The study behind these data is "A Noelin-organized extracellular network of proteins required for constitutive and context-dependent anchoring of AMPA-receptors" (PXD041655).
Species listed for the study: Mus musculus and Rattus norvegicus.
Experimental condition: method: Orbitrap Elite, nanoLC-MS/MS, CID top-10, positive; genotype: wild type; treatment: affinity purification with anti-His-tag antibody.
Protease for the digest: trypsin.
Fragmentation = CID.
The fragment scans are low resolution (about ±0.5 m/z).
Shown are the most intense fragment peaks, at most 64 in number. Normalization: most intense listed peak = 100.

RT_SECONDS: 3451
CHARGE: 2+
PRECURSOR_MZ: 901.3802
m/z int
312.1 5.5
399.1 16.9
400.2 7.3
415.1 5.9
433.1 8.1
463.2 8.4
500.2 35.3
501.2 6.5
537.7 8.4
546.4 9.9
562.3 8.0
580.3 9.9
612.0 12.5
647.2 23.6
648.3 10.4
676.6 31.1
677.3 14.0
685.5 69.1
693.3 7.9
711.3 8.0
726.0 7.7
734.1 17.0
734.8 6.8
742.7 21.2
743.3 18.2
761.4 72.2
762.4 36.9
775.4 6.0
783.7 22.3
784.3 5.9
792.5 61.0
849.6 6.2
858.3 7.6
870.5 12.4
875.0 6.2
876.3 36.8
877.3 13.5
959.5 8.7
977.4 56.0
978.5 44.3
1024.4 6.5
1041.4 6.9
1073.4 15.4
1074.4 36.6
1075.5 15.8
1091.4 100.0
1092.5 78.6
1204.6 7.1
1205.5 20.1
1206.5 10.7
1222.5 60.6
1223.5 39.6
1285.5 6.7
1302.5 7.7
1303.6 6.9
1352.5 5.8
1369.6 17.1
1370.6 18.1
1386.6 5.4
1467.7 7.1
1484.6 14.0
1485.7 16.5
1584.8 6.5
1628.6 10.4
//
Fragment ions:
mz,ion
312.1,y2 +HR
399.1,y3 +S
500.2,y4 +T
647.2,y5 +F
761.4,y6 +N
876.3,y7 +D
977.4,y8 +T
1091.4,y9 +N
546.4,y9^2
1222.5,y10 +M
612.0,y10^2
1369.6,y11 +F
685.5,y11^2
1484.6,y12 +D
742.7,y12^2
792.5,y13^2 +V
433.1,b4
580.3,b5 +F
711.3,b6 +M
1041.4,b9 +NTD
1302.5,b11 +NF
743.3,y6-H2O
858.3,y7-H2O
959.5,y8-H2O
1073.4,y9-H2O
1074.4,y9-NH3
1205.5,y10-NH3
1352.5,y11-NH3
415.1,b4-H2O
562.3,b5-H2O
693.3,b6-H2O
1024.4,b9-NH3
1285.5,b11-NH3
1386.6,b12-NH3
501.2,y4 iso1
648.3,y5 iso1
762.4,y6 iso1
877.3,y7 iso1
978.5,y8 iso1
1075.5,y9-NH3 iso1
1092.5,y9 iso1
1206.5,y10-NH3 iso1
1223.5,y10 iso1
1303.6,b11 iso1
1370.6,y11 iso1
Candidate sequences:
- SMVDFMNTDNFTSHR (0.99)
Bonds covered: 12 of 14
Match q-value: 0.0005